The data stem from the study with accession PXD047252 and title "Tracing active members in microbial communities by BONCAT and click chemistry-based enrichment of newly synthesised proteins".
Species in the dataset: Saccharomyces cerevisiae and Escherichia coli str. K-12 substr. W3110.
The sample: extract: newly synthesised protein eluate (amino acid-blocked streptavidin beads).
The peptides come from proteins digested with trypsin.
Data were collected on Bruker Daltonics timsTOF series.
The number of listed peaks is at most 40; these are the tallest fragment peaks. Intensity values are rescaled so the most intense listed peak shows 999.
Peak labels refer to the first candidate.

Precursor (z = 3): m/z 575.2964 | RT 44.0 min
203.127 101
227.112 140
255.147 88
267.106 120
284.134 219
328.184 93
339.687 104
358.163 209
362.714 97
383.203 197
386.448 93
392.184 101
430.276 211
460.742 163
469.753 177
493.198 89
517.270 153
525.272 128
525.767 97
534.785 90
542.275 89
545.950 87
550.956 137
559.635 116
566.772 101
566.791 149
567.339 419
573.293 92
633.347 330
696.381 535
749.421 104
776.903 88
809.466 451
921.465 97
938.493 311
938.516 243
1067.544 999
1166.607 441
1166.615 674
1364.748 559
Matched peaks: y4 = 430.276; y5 +H = 567.339; y6 +E = 696.381; y7 +L = 809.466; y8 +E = 938.516; y8(2+) = 469.753; y9 +E = 1067.544; y10 +V = 1166.615; y11(2+) +V = 633.347; y12 +V = 1364.748; y14(2+) +GM = 776.903; y6-18(2+) = 339.687; y8-17 = 921.465; y8-18(2+) = 460.742; y9-18(2+) = 525.272; y9-17(2+) = 525.767; int EH = 267.106; int VVE = 328.184; int VEE = 358.163
Ranked matches:
#1 GGGGMVVVEELEHALAR (prob. 0.99)
Molecular formula: C73H122N22O24S
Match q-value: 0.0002
Protein: 3-oxoacyl-[acyl-carrier-protein] synthase 1 (fabB, P0A953)
Protein positions: 233-249
Taxon: Escherichia coli
Observed mass: 1722.867 Da
Specificity: one end was not made by the enzyme